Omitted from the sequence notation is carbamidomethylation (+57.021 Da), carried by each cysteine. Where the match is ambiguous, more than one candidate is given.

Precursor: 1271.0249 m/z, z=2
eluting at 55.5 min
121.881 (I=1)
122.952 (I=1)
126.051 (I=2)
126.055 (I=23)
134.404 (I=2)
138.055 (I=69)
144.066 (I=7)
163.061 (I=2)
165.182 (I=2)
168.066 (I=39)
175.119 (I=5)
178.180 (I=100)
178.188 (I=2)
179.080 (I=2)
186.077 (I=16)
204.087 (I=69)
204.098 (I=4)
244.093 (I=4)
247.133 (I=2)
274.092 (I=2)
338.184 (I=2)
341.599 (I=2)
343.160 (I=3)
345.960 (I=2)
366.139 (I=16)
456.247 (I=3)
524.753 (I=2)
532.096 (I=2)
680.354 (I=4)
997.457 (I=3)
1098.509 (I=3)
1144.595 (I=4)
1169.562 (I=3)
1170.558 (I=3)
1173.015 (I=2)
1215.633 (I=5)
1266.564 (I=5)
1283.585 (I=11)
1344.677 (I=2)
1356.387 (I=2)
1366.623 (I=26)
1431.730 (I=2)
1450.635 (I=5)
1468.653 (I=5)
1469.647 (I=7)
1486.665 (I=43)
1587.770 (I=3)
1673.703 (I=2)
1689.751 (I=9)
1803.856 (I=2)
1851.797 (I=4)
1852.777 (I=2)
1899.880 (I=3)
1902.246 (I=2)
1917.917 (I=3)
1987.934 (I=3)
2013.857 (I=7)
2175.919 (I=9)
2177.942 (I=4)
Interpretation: N[+1257.4494]ATGMEVGWYR (confidence 0.90)
Modifications: an N-glycan of composition HexNAc3Hex4 on N1 | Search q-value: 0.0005
Peak identities: 138.055 = HexNAc fragment oxonium | 144.066 = HexNAc fragment oxonium | 168.066 = HexNAc-2H2O oxonium | 175.119 = y1 | 186.077 = HexNAc-H2O oxonium | 204.087 = HexNAc oxonium | 338.184 = y2 | 366.139 = HexHexNAc oxonium | 680.354 = y5 | 997.457 = y8 | 1098.509 = y9 | 1283.585 = Y0 | 1486.665 = Y1 | 1689.751 = Y2 | 1851.797 = Y3 | 2013.857 = Y4 | 2175.919 = Y5

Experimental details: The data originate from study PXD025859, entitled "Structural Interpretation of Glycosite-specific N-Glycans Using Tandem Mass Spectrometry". Recorded for this sample: organism: Mus musculus; material: brain; treatment: fucosidase. The proteins underwent trypsin digestion. Peptides were fragmented with HCD and the spectra were recorded on Orbitrap Fusion Lumos.